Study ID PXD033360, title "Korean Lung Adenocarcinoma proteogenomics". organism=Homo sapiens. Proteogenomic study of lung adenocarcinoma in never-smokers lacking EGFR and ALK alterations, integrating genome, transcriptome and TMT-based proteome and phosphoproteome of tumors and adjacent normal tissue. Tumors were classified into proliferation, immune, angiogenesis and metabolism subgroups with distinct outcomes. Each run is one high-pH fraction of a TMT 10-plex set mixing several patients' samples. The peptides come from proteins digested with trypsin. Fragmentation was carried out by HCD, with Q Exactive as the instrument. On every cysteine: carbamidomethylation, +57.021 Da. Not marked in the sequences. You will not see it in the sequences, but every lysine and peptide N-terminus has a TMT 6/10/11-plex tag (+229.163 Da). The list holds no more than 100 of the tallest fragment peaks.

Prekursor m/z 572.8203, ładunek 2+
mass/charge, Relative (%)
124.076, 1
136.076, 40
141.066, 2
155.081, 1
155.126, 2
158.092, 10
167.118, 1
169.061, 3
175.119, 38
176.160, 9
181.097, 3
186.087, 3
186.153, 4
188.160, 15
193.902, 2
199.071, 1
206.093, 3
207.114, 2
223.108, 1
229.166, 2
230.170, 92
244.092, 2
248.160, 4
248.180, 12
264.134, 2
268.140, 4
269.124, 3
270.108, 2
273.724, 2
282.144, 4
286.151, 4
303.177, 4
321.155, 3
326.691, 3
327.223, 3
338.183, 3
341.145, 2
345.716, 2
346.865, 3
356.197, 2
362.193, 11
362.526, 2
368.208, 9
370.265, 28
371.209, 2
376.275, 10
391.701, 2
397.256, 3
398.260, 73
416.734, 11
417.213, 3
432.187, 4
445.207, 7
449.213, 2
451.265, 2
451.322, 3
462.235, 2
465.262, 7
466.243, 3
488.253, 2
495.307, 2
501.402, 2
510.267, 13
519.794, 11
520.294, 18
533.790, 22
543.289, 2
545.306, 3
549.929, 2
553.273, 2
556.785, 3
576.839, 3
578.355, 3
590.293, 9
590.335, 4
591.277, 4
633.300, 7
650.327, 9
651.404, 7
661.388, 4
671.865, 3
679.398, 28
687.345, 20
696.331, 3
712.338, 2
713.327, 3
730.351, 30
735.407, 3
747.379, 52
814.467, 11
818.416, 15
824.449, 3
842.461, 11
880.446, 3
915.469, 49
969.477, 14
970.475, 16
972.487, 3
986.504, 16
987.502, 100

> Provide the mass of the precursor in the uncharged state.
1143.626 Da, from (m/z − 1.00728) × 2.

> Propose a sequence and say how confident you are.
* PAPPSYQR (very strong)

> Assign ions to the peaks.
m/z 175.119: y1
m/z 303.177: y2
m/z 466.243: y3
m/z 553.273: y4
m/z 650.327: y5
m/z 747.379: y6
m/z 818.416: y7
m/z 327.223: b1
m/z 398.260: b2
m/z 679.398: b5
m/z 842.461: b6
m/z 158.092: y1-NH3
m/z 286.151: y2-NH3
m/z 449.213: y3-NH3
m/z 633.300: y5-NH3
m/z 730.351: y6-NH3
m/z 661.388: b5-H2O
m/z 824.449: b6-H2O
m/z 370.265: a2
m/z 651.404: a5
m/z 814.467: a6
m/z 264.134: int. PPS-H2O
m/z 282.144: int. PPS
m/z 445.207: int. PPSY
m/z 136.076: imm(Y)
m/z 230.170: cleaved tag

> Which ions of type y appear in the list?
y1, y2, y3, y4, y5, y6 and y7.

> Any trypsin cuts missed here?
Missed cleavages: none.